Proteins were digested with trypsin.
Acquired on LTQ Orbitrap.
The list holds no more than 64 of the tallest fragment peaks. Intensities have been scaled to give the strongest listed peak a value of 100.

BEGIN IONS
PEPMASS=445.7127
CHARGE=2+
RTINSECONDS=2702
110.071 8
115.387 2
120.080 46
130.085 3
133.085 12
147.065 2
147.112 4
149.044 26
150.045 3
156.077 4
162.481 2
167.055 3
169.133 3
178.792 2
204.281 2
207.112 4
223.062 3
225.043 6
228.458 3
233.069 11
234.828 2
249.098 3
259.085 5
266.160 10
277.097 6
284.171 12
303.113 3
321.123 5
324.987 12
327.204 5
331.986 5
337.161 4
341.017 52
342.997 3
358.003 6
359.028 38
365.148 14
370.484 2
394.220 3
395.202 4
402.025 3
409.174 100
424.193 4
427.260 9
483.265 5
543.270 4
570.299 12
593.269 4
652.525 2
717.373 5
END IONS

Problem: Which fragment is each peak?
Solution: 147.11 y1 +K, 284.17 y2 +H, 483.27 y4 +AQ, 570.30 y5 +S, 717.37 y6 +F, 321.12 b2 +[+42.0106]-MF, 130.09 y1-NH3, 266.16 y2-H2O, 394.22 y3-H2O, 395.20 y3-NH3, 303.11 b2-H2O, 337.16 int. AQH, 424.19 int. SAQH, 110.07 H immonium, 120.08 F immonium

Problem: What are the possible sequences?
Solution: [+42.0106]-MFSAQHK
Certainty: confident, 99%

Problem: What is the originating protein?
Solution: Small ribosomal subunit protein eS7z (RPS7A, Q9C514), residues 1 to 7.